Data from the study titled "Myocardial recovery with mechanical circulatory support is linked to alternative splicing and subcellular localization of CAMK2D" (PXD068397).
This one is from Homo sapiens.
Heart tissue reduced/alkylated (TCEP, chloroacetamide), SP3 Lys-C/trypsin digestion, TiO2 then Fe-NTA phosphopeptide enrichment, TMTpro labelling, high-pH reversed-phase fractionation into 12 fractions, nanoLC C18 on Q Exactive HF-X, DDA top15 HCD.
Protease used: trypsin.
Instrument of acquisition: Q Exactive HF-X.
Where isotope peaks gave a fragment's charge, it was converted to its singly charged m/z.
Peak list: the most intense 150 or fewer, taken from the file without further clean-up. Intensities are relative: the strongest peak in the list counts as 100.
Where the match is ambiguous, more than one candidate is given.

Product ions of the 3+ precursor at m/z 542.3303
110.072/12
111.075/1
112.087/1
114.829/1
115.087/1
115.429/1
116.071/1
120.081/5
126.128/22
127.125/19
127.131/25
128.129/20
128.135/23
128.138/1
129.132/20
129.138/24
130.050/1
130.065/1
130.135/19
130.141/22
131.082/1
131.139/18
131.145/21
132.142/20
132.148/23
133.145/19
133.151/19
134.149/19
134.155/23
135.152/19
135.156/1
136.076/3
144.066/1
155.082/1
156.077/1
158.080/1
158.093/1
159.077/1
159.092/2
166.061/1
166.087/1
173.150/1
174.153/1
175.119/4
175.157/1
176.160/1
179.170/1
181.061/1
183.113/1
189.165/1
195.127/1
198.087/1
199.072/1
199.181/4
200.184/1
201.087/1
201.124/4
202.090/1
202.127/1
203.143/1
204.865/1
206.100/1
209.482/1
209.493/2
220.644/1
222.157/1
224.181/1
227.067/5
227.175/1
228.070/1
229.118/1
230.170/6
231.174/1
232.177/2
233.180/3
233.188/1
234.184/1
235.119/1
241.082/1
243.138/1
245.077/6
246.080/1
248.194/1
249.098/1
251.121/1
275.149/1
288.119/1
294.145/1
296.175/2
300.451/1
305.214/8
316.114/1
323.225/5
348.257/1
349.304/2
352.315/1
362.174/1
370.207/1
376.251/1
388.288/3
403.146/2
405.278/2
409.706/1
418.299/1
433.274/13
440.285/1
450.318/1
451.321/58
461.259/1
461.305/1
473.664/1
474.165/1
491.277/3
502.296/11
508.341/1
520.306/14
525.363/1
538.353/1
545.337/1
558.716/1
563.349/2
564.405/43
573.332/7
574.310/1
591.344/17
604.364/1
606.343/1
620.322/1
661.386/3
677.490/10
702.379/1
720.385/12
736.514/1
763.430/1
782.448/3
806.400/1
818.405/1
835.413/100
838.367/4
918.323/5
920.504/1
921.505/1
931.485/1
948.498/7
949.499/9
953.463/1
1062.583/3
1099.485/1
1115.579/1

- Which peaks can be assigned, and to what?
  451.321 -> y1 +K(+304.21), 564.405 -> y2 +L, 677.490 -> y3 +L, 433.274 -> b1 +(+304.21)-Q, 520.306 -> b2 +S, 591.344 -> b3 +A, 720.385 -> b4 +E, 835.413 -> b5 +D, 948.498 -> b6 +I, 502.296 -> b2-H2O, 573.332 -> b3-H2O, 702.379 -> b4-H2O, 405.278 -> a1, 563.349 -> a3, 920.504 -> a6, 131.082 -> internal-SA-CO, 159.077 -> internal-SA, 199.181 -> internal-IL-CO, 201.087 -> internal-AE, 201.124 -> internal-DI-CO, 227.067 -> internal-ED-H2O, 227.175 -> internal-IL, 229.118 -> internal-DI, 245.077 -> internal-ED, 288.119 -> internal-SAE, 316.114 -> internal-AED, 403.146 -> internal-SAED, 305.214 -> intact tag, 126.128 -> reporter ion, 127.125 -> reporter ion, 127.131 -> reporter ion, 128.129 -> reporter ion, 128.135 -> reporter ion, 128.138 -> reporter ion, 129.132 -> reporter ion, 129.138 -> reporter ion, 130.135 -> reporter ion, 130.141 -> reporter ion, 131.139 -> reporter ion, 131.145 -> reporter ion, 132.142 -> reporter ion, 132.148 -> reporter ion, 133.145 -> reporter ion, 133.151 -> reporter ion, 134.149 -> reporter ion, 134.155 -> reporter ion, 135.152 -> reporter ion, 135.156 -> reporter ion, 200.184 -> internal-IL-CO isotope, 202.090 -> internal-AE isotope, 202.127 -> internal-DI-CO isotope, 228.070 -> internal-ED-H2O isotope, 246.080 -> internal-ED isotope

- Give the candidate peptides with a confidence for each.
  (+304.21)-QSAEDILLK(+304.21) (0.99)

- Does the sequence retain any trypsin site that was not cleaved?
  None.

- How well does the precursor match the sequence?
  Theoretical m/z 542.3304; mass error -0.1 ppm.